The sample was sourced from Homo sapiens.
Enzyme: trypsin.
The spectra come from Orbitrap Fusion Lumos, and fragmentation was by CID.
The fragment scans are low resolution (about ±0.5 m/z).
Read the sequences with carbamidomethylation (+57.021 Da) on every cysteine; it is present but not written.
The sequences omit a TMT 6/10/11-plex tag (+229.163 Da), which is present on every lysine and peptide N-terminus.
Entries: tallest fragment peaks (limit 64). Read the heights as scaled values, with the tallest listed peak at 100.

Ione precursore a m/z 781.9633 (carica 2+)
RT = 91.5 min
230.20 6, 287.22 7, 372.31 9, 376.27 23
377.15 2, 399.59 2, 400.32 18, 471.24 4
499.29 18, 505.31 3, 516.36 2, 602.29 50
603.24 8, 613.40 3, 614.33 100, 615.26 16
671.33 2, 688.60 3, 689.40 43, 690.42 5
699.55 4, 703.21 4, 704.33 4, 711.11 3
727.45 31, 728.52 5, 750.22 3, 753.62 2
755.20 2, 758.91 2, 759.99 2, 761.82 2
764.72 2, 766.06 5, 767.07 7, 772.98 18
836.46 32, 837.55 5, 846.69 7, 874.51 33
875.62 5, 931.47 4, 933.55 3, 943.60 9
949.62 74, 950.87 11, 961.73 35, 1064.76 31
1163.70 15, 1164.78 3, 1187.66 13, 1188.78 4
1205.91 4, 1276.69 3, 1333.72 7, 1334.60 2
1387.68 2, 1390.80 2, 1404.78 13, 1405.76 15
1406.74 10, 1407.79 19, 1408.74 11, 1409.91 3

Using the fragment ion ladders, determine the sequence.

For precursor m/z 781.9633 and charge 2+: neutral mass 1561.912 Da.

With water plus a proton (19.018) as the starting point, the y ladder from the C-terminus reads:
y1 376.27: +357.25 = K(+229.16)
y2 505.31: +129.04 = E
y3 602.29: +96.98 = P
y4 689.40: +87.11 = S
y5 836.46: +147.06 = F
y6 949.62: +113.16 = L/I
y7 1064.76: +115.14 = D
y8 1163.70: +98.94 = V
y9 1276.69: +112.99 = L/I
From the final y ion to the whole peptide (MH+): 286.23 = G with the terminal +229.16

Series: b; read from: N-terminus; start: a proton (1.007):
b1 287.22: +286.21 = G with the terminal +229.16
b2 400.32: +113.10 = L/I
b3 499.29: +98.97 = V
b4 614.33: +115.04 = D
b5 727.45: +113.12 = L/I
b6 874.51: +147.06 = F
b7 961.73: +87.22 = S
b9 1187.66: +225.93 = a gap that may be E + P, or L/I + L/I (this step gives no order)
How far from the last b ion to MH+ minus water? 357.25 = K(+229.16)

The peptide matched here is GLVDLFSPEK; its mass is calculated as 1561.912 Da. Telling L from I takes more than these masses.

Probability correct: 0.99
Peaks accounted for: 287.22 = b1 | 372.31 = a2 | 376.27 = y1 | 377.15 = y1 isotope | 400.32 = b2 | 499.29 = b3 | 505.31 = y2 | 602.29 = y3 | 603.24 = y3 isotope | 614.33 = b4 | 615.26 = b4 isotope | 671.33 = y4-H2O | 689.40 = y4 | 690.42 = y4 isotope | 699.55 = a5 | 727.45 = b5 | 728.52 = b5 isotope | 772.98 = precursor-H2O++ | 836.46 = y5 | 837.55 = y5 isotope | 874.51 = b6 | 875.62 = b6 isotope | 931.47 = y6-H2O | 933.55 = a7 | 943.60 = b7-H2O | 949.62 = y6 | 961.73 = b7 | 1064.76 = y7 | 1163.70 = y8 | 1164.78 = y8 isotope | 1187.66 = b9 | 1188.78 = b9 isotope | 1276.69 = y9